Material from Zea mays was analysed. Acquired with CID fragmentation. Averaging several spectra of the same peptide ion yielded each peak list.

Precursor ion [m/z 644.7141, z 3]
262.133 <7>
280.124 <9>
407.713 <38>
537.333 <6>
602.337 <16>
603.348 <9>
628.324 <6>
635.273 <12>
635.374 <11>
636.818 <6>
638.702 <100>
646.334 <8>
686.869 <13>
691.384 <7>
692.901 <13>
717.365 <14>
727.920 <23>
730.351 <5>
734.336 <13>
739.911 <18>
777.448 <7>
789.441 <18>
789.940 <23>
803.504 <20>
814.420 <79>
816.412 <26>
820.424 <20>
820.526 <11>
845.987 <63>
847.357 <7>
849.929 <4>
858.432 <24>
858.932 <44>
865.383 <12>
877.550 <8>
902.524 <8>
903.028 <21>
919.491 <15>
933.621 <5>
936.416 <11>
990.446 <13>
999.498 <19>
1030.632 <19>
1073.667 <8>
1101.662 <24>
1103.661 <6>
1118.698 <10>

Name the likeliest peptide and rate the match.
QLLVRPLLGGAPDAAVVDK - very high, 99%

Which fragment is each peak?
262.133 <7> y2
280.124 <9> none
407.713 <38> y8(2+)
537.333 <6> none
602.337 <16> y6
603.348 <9> y6 isotope
628.324 <6> none
635.273 <12> none
635.374 <11> none
636.818 <6> none
638.702 <100> prec-18(3+)
646.334 <8> none
686.869 <13> none
691.384 <7> none
692.901 <13> b14-17(2+)
717.365 <14> y7
727.920 <23> b15-18(2+)
730.351 <5> none
734.336 <13> none
739.911 <18> y15(2+)
777.448 <7> b16-18(2+)
789.441 <18> y16(2+)
789.940 <23> y16(2+) isotope
803.504 <20> b7-17
814.420 <79> y8
816.412 <26> none
820.424 <20> none
820.526 <11> b7
845.987 <63> y17(2+)
847.357 <7> none
849.929 <4> none
858.432 <24> none
858.932 <44> none
865.383 <12> none
877.550 <8> none
902.524 <8> y18(2+)
903.028 <21> none
919.491 <15> none
933.621 <5> b8
936.416 <11> none
990.446 <13> none
999.498 <19> y11
1030.632 <19> b10-17
1073.667 <8> none
1101.662 <24> b11-17
1103.661 <6> none
1118.698 <10> b11

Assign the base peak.
Assignment for m/z 638.702: prec-18(3+), i.e. the whole peptide after loss of water.